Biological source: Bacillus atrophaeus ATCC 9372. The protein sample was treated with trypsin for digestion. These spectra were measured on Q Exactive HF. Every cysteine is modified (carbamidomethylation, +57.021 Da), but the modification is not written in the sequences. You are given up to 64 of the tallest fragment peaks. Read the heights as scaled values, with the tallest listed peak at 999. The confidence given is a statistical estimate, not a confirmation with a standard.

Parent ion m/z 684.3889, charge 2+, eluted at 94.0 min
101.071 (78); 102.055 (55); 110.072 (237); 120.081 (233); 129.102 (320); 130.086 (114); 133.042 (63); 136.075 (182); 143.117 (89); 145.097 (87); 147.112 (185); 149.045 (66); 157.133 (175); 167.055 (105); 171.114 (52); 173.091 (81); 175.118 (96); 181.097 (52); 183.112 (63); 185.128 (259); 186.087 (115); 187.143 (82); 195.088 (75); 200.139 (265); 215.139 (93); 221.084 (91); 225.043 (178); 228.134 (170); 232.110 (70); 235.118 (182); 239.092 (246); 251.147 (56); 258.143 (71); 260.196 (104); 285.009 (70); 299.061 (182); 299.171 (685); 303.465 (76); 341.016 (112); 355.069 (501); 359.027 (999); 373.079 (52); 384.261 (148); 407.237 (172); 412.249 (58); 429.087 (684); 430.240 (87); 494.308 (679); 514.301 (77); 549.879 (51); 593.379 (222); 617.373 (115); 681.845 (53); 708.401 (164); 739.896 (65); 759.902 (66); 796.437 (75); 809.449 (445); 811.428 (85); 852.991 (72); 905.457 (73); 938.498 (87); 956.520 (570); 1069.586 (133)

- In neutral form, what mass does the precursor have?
  Multiplying (m/z − 1.00728) by 2 gives a neutral mass of 1366.763 Da.

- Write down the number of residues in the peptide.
  Length: 12 residues.

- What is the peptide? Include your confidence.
  IANLFTDVPHLK
Probability: 99%

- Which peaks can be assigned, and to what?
  147.11 (y1) | 260.20 (y2) | 494.31 (y4) | 593.38 (y5) | 708.40 (y6) | 809.45 (y7) | 956.52 (y8) | 185.13 (b2) | 299.17 (b3) | 412.25 (b4) | 129.10 (y1-H2O) | 130.09 (y1-NH3) | 938.50 (y8-H2O) | 157.13 (a2) | 384.26 (a4) | 110.07 (immonium H) | 120.08 (immonium F)

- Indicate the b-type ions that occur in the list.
  b2, b3 and b4.